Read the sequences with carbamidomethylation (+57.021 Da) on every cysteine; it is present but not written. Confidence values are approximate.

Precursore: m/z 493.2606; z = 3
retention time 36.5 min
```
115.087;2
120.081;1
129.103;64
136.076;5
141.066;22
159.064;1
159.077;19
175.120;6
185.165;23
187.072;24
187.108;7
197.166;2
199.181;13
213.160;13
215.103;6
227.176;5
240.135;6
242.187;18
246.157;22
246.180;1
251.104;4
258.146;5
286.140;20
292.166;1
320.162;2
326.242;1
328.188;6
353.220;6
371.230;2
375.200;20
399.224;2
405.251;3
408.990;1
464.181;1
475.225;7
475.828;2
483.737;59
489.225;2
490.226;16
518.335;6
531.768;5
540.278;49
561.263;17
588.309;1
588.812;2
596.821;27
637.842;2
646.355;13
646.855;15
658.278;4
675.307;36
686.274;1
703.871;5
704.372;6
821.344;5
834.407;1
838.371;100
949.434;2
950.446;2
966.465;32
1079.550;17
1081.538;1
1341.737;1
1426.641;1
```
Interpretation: ADVILKYNADEAR
Reliability: confident, 99%
Formula: C64H104N18O22
Theoretical neutral mass: 1476.7573 Da
Precursor error: +1.8 ppm
Matched intensity: 84%
Bonds covered: 12 of 12
Order taken from the database: none
Explained peaks:
- 136.076: Y immonium
- 159.077: a2
- 175.120: y1
- 185.165: internal VI-CO
- 187.072: b2
- 187.108: internal DV-CO
- 199.181: internal IL-CO
- 213.160: internal VI
- 215.103: internal DV
- 227.176: internal IL
- 242.187: internal LK
- 246.157: y2
- 258.146: a3
- 286.140: b3
- 292.166: internal KY
- 326.242: internal VIL
- 328.188: internal DVI
- 371.230: a4
- 375.200: y3
- 399.224: b4
- 405.251: internal LKY
- 464.181: internal YNAD
- 475.225: y8-NH3²⁺
- 483.737: y8²⁺
- 490.226: y4
- 518.335: internal ILKY
- 531.768: y9-NH3²⁺
- 540.278: y9²⁺
- 561.263: y5
- 588.309: y10-NH3²⁺
- 588.812: y10-NH3²⁺+i
- 596.821: y10²⁺
- 637.842: y11-NH3²⁺
- 646.355: y11²⁺
- 646.855: y11²⁺+i
- 658.278: y6-NH3
- 675.307: y6
- 703.871: y12²⁺
- 704.372: y12²⁺+i
- 821.344: y7-NH3
- 838.371: y7
- 949.434: y8-NH3
- 950.446: y8-NH3+i
- 966.465: y8
- 1079.550: y9

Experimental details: Sample origin: Homo sapiens. For digestion, trypsin was used. MS2 fragmentation method: HCD.